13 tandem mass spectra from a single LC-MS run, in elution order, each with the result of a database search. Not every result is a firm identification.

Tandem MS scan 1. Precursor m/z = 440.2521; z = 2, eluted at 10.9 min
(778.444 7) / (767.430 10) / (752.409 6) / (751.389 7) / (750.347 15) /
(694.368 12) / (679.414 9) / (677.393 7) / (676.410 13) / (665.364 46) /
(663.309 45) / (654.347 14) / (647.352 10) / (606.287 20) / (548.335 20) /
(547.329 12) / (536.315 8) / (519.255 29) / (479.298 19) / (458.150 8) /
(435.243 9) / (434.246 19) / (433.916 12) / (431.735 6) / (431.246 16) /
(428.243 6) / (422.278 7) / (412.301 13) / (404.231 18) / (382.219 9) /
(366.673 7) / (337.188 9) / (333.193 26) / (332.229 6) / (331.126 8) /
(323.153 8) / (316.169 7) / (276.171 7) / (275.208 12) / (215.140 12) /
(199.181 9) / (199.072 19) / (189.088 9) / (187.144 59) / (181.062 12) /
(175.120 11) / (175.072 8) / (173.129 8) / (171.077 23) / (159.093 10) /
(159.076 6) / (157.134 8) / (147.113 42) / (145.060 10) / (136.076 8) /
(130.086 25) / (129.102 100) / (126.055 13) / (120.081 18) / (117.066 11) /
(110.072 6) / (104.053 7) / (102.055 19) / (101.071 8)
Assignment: TLENFKK
Confidence in the match: good, 95%
Lower-ranked matches: -
Calculated monoisotopic mass: 878.4862 Da; Mass error: +4.0 ppm; Matched intensity: 39%; Backbone bonds with an ion: 6 of 6
Peak identities:
(778.444 7) = y6 / (767.430 10) = ? / (752.409 6) = ? / (751.389 7) = ? / (750.347 15) = ? /
(694.368 12) = ? / (679.414 9) = ? / (677.393 7) = ? / (676.410 13) = ? / (665.364 46) = y5 /
(663.309 45) = ? / (654.347 14) = ? / (647.352 10) = y5-H2O / (606.287 20) = ? / (548.335 20) = ? /
(547.329 12) = ? / (536.315 8) = y4 / (519.255 29) = ? / (479.298 19) = ? / (458.150 8) = ? /
(435.243 9) = ? / (434.246 19) = ? / (433.916 12) = ? / (431.735 6) = precursor-NH3++ / (431.246 16) = precursor-H2O++ /
(428.243 6) = ? / (422.278 7) = y3 / (412.301 13) = ? / (404.231 18) = ? / (382.219 9) = ? /
(366.673 7) = ? / (337.188 9) = ? / (333.193 26) = ? / (332.229 6) = ? / (331.126 8) = ? /
(323.153 8) = ? / (316.169 7) = ? / (276.171 7) = ? / (275.208 12) = y2 / (215.140 12) = b2 /
(199.181 9) = ? / (199.072 19) = ? / (189.088 9) = ? / (187.144 59) = a2 / (181.062 12) = ? /
(175.120 11) = ? / (175.072 8) = ? / (173.129 8) = ? / (171.077 23) = ? / (159.093 10) = ? /
(159.076 6) = ? / (157.134 8) = ? / (147.113 42) = y1 / (145.060 10) = ? / (136.076 8) = ? /
(130.086 25) = y1-NH3 / (129.102 100) = y1-H2O / (126.055 13) = ? / (120.081 18) = F immonium / (117.066 11) = ? /
(110.072 6) = ? / (104.053 7) = ? / (102.055 19) = E immonium / (101.071 8) = ?
Likely also present: ESGSDAWK (2+), giving y2 (333.193) | y3 (404.231) | y4 (519.255) | y5 (606.287) | y6 (663.309) | y7 (750.347)

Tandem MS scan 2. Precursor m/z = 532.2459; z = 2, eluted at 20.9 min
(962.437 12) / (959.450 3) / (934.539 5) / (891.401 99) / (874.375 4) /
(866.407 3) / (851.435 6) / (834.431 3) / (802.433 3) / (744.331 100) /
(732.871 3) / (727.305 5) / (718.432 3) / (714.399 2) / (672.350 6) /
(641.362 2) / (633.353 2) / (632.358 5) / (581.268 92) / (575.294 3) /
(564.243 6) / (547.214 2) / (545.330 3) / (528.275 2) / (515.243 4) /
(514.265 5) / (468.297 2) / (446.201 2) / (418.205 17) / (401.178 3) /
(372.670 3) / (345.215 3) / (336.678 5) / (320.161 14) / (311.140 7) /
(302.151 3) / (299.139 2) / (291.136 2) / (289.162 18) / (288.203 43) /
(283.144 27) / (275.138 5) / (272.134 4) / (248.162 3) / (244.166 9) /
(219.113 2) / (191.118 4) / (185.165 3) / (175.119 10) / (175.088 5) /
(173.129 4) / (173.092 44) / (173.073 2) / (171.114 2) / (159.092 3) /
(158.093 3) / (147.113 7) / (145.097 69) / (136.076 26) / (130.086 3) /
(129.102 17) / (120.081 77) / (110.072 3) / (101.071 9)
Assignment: not identified

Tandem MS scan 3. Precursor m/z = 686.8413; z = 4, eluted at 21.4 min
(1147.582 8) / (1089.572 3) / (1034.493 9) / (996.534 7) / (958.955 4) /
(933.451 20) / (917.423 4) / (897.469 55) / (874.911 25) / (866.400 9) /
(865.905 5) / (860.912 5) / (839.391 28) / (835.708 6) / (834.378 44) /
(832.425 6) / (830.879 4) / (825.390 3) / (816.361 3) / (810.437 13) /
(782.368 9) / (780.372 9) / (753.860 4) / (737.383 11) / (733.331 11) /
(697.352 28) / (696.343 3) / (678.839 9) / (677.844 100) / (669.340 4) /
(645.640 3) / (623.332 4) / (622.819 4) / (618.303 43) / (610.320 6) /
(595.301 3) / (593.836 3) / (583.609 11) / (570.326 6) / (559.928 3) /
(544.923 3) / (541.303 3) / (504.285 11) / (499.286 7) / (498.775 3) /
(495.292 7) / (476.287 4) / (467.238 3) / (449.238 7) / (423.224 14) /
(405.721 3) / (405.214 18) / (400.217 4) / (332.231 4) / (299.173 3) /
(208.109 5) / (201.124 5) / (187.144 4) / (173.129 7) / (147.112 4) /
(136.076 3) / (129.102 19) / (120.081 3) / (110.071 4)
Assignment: not identified
Seems to contain ions of: QPLTVTDPNMTR (2+), giving y5 (618.303) | y6 (733.331) | y7 (834.378) | y8 (933.451) | y9 (1034.493) | y10 (1147.582)

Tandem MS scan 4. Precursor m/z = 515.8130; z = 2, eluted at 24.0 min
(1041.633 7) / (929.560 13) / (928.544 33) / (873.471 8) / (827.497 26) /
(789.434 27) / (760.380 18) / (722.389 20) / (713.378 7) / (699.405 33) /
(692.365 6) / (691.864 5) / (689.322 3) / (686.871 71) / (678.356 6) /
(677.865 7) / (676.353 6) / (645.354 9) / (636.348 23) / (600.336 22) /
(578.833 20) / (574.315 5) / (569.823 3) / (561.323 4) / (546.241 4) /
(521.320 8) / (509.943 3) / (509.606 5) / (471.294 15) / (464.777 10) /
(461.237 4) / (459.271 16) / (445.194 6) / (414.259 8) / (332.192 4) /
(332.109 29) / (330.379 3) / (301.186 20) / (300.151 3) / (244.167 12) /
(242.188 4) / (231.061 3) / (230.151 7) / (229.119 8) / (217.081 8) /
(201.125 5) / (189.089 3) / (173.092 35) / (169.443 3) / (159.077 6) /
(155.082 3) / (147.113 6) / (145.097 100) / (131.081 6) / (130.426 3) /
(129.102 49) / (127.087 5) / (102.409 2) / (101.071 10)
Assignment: LKLDDVSLK
Confidence in the match: good, 85%
Lower-ranked matches: -
Calculated monoisotopic mass: 1029.6070 Da; Mass error: +4.3 ppm; Matched intensity: 14%; Backbone bonds with an ion: 5 of 8; Protein match: ABC transporter related protein (Celly_0037, F0RFD0)
Peak identities:
(1041.633 7) = ? / (929.560 13) = ? / (928.544 33) = ? / (873.471 8) = ? / (827.497 26) = ? /
(789.434 27) = y7 / (760.380 18) = ? / (722.389 20) = ? / (713.378 7) = ? / (699.405 33) = ? /
(692.365 6) = ? / (691.864 5) = ? / (689.322 3) = ? / (686.871 71) = ? / (678.356 6) = ? /
(677.865 7) = ? / (676.353 6) = y6 / (645.354 9) = ? / (636.348 23) = ? / (600.336 22) = ? /
(578.833 20) = ? / (574.315 5) = ? / (569.823 3) = ? / (561.323 4) = y5 / (546.241 4) = ? /
(521.320 8) = ? / (509.943 3) = ? / (509.606 5) = ? / (471.294 15) = ? / (464.777 10) = ? /
(461.237 4) = ? / (459.271 16) = y8++ / (445.194 6) = ? / (414.259 8) = ? / (332.192 4) = ? /
(332.109 29) = ? / (330.379 3) = ? / (301.186 20) = ? / (300.151 3) = ? / (244.167 12) = ? /
(242.188 4) = b2 / (231.061 3) = ? / (230.151 7) = ? / (229.119 8) = ? / (217.081 8) = ? /
(201.125 5) = ? / (189.089 3) = ? / (173.092 35) = ? / (169.443 3) = ? / (159.077 6) = ? /
(155.082 3) = ? / (147.113 6) = y1 / (145.097 100) = ? / (131.081 6) = ? / (130.426 3) = ? /
(129.102 49) = y1-H2O / (127.087 5) = ? / (102.409 2) = ? / (101.071 10) = ?
Likely also present: TATDDLTKVEGIGPK (3+), giving b2 (173.092) | y2 (244.167) | y3 (301.186) | y5 (471.294) | y6 (600.336) | y7 (699.405) | y8 (827.497) | y9 (928.544) | y10 (1041.633)

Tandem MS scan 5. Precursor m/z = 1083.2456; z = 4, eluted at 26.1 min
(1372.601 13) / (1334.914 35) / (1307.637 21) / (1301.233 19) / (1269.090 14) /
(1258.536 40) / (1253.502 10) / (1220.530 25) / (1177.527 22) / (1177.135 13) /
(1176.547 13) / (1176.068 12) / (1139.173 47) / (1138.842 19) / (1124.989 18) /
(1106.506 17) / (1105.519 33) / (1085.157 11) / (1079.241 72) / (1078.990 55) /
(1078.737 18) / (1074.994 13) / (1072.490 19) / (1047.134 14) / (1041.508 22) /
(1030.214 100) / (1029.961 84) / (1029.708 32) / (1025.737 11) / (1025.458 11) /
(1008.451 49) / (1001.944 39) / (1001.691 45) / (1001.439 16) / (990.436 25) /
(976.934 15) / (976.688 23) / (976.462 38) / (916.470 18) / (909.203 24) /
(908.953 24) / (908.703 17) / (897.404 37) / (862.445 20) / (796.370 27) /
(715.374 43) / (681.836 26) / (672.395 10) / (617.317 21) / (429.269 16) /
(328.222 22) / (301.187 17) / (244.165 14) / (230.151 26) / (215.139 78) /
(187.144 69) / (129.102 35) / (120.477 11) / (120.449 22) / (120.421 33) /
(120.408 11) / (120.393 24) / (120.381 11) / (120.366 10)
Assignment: no reliable match

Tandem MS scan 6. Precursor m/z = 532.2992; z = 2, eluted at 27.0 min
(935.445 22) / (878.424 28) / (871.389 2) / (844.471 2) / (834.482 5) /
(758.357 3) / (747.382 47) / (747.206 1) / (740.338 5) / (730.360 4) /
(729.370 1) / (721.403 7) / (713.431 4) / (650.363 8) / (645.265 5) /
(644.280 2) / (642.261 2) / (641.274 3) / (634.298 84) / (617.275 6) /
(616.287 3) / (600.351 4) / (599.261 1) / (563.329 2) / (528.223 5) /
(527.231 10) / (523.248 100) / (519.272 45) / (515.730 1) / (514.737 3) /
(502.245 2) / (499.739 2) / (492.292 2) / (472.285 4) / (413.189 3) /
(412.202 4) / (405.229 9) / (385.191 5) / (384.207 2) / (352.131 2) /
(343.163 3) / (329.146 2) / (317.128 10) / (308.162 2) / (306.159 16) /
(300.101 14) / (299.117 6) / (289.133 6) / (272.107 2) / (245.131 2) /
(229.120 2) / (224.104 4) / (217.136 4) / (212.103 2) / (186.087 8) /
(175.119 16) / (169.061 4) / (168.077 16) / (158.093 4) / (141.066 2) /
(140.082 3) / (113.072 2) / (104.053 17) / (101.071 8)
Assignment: QTLASAVAFR
Confidence in the match: good, 85%
Lower-ranked matches: -
Calculated monoisotopic mass: 1062.5822 Da; Mass error: +1.6 ppm; Matched intensity: 9%; Backbone bonds with an ion: 6 of 9; Protein match: Heat shock protein 70 (Celly_2124, F0REX0)
Peak identities:
(935.445 22) = ? / (878.424 28) = ? / (871.389 2) = ? / (844.471 2) = ? / (834.482 5) = y8 /
(758.357 3) = ? / (747.382 47) = ? / (747.206 1) = ? / (740.338 5) = ? / (730.360 4) = ? /
(729.370 1) = ? / (721.403 7) = y7 / (713.431 4) = ? / (650.363 8) = y6 / (645.265 5) = ? /
(644.280 2) = ? / (642.261 2) = ? / (641.274 3) = ? / (634.298 84) = ? / (617.275 6) = ? /
(616.287 3) = ? / (600.351 4) = ? / (599.261 1) = ? / (563.329 2) = y5 / (528.223 5) = ? /
(527.231 10) = ? / (523.248 100) = ? / (519.272 45) = ? / (515.730 1) = ? / (514.737 3) = ? /
(502.245 2) = ? / (499.739 2) = ? / (492.292 2) = y4 / (472.285 4) = ? / (413.189 3) = ? /
(412.202 4) = ? / (405.229 9) = ? / (385.191 5) = ? / (384.207 2) = ? / (352.131 2) = ? /
(343.163 3) = ? / (329.146 2) = ? / (317.128 10) = ? / (308.162 2) = ? / (306.159 16) = ? /
(300.101 14) = ? / (299.117 6) = ? / (289.133 6) = ? / (272.107 2) = ? / (245.131 2) = ? /
(229.120 2) = ? / (224.104 4) = ? / (217.136 4) = ? / (212.103 2) = b2-H2O / (186.087 8) = ? /
(175.119 16) = y1 / (169.061 4) = ? / (168.077 16) = ? / (158.093 4) = y1-NH3 / (141.066 2) = ? /
(140.082 3) = ? / (113.072 2) = ? / (104.053 17) = ? / (101.071 8) = a1
Likely also present: QGMLDNVMR (2+), giving b2 (186.087) | y2 (306.159) | b3 (317.128) | y3 (405.229) | y4 (519.272) | y5 (634.298) | y6 (747.382) | y7 (878.424) | y8 (935.445)

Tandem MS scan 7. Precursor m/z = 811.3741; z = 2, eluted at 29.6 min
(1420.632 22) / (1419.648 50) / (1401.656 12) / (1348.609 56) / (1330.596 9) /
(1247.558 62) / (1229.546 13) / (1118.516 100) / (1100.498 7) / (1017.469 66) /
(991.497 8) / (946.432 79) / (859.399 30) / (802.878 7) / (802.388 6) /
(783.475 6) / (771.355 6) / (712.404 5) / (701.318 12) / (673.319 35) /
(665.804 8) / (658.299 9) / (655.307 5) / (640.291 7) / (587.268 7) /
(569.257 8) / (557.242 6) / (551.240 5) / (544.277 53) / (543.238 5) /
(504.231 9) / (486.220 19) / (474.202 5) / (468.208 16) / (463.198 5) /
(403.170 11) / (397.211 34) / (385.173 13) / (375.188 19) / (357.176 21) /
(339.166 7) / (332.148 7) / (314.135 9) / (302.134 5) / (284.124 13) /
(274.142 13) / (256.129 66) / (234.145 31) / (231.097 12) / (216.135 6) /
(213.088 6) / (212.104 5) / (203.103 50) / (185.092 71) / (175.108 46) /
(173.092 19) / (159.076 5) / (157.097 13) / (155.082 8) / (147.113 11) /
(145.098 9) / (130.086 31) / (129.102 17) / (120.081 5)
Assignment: unassigned

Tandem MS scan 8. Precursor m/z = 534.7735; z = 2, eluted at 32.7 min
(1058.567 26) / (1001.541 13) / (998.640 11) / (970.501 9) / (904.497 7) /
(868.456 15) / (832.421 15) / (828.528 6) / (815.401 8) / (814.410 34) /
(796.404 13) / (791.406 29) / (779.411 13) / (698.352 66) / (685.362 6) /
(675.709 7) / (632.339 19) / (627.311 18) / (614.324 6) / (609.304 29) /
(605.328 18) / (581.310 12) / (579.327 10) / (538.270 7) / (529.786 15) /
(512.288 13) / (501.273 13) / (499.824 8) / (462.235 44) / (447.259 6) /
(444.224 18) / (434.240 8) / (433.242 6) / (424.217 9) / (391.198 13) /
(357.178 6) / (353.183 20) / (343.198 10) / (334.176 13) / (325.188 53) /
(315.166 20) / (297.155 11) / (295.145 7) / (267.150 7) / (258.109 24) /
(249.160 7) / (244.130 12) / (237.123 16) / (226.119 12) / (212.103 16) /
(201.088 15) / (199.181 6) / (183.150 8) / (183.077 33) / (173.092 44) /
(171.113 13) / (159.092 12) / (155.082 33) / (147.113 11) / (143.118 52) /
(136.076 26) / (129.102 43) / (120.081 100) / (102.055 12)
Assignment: none found
Seems to contain ions of: IGYIVGPIWSADGKK (3+), giving y1 (147.113) | b2 (171.113) | b3 (334.176) | b4 (447.259) | y6 (605.328) | y7 (791.406) | y9 (1001.541) | y10 (1058.567)

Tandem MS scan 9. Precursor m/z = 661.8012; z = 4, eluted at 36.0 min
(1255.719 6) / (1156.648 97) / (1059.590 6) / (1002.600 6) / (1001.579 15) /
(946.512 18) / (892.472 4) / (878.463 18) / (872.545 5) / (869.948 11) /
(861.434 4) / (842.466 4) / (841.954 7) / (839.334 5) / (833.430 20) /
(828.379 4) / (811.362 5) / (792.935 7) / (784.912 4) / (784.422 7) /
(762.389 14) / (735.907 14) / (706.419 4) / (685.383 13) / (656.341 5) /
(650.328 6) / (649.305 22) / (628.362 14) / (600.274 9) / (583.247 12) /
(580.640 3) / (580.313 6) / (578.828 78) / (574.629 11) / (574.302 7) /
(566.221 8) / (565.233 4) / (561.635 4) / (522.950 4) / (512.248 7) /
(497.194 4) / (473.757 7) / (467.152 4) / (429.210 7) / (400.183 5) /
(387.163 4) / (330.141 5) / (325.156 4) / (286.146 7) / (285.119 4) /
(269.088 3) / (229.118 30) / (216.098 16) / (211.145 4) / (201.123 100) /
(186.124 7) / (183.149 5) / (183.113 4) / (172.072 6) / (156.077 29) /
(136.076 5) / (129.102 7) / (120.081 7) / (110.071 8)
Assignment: no peptide assigned
Seems to contain ions of: DLGNNTNVPILALHNLEH (3+), giving y1 (156.077) | b2 (229.118) | y2 (285.119) | b4 (400.183) | y4 (512.248) | y5 (649.305) | y6 (762.389) | b8 (828.379) | y7 (833.430) | y8 (946.512) | y9 (1059.590) | y10 (1156.648) | y11 (1255.719)

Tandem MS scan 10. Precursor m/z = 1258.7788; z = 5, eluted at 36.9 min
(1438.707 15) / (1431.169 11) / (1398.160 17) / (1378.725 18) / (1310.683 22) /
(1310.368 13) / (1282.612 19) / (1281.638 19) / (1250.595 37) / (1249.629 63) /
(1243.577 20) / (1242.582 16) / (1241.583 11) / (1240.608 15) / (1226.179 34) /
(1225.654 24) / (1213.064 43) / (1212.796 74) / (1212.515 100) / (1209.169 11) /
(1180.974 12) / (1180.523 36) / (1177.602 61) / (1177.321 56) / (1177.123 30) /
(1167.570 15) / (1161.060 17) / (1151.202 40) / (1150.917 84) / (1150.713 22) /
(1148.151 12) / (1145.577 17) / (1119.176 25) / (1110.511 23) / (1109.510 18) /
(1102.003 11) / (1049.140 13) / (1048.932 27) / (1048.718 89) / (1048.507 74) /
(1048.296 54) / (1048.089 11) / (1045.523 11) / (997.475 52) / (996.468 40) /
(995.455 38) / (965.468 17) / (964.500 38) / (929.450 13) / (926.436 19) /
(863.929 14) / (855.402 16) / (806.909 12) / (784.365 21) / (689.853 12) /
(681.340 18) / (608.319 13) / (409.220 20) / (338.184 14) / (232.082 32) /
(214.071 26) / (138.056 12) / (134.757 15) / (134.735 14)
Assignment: no reliable match

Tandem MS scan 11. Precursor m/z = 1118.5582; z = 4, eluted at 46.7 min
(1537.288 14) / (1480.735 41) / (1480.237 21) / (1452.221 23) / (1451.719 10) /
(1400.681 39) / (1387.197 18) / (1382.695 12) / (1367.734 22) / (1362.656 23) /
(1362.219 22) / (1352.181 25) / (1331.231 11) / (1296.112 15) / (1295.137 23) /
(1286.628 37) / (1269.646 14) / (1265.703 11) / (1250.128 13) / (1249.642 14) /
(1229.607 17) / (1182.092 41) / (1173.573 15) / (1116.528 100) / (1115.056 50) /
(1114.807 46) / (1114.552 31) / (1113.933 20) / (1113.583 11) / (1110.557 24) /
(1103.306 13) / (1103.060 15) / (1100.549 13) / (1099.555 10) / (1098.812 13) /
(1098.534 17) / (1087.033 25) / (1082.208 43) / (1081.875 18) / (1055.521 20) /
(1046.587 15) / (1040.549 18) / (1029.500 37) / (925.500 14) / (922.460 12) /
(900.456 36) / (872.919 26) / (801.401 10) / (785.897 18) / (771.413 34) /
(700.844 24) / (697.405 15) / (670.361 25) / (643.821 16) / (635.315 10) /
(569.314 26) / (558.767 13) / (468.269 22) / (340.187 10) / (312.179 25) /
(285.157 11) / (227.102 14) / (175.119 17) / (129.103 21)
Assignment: unknown

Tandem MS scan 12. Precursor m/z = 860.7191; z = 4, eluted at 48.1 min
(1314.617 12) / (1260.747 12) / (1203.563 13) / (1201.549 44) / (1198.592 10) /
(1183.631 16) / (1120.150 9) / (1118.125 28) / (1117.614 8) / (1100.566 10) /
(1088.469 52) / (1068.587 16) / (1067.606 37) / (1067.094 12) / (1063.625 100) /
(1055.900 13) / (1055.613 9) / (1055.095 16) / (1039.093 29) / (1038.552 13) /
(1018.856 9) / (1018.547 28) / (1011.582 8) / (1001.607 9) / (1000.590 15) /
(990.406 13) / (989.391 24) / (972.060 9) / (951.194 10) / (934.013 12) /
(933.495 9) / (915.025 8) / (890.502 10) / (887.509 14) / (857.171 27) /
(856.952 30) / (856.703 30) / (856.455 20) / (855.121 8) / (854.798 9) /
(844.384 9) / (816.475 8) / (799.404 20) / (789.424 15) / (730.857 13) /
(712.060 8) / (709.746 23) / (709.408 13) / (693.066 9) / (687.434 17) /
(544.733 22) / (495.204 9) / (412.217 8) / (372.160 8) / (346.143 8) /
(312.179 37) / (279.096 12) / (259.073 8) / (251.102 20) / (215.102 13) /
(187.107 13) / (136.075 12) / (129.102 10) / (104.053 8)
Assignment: no reliable match

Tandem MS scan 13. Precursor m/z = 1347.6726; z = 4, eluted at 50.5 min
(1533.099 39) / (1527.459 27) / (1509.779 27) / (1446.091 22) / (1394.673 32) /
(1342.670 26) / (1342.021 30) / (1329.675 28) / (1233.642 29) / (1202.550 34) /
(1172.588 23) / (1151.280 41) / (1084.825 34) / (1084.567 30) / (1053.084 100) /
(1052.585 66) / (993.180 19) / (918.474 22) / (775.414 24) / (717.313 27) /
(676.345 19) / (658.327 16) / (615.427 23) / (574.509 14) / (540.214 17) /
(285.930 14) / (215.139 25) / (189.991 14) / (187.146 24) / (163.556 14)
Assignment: no peptide assigned

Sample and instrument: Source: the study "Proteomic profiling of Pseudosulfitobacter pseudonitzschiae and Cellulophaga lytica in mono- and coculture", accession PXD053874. Organisms in this study: Cellulophaga lytica and Pseudosulfitobacter pseudonitzschiae. The sample: material: cells from agar colonies; medium: RMAR agar (1.2% agar). Peptides were generated by digestion with trypsin. For these measurements the instrument was Orbitrap Exploris 480 and fragmentation was done by HCD.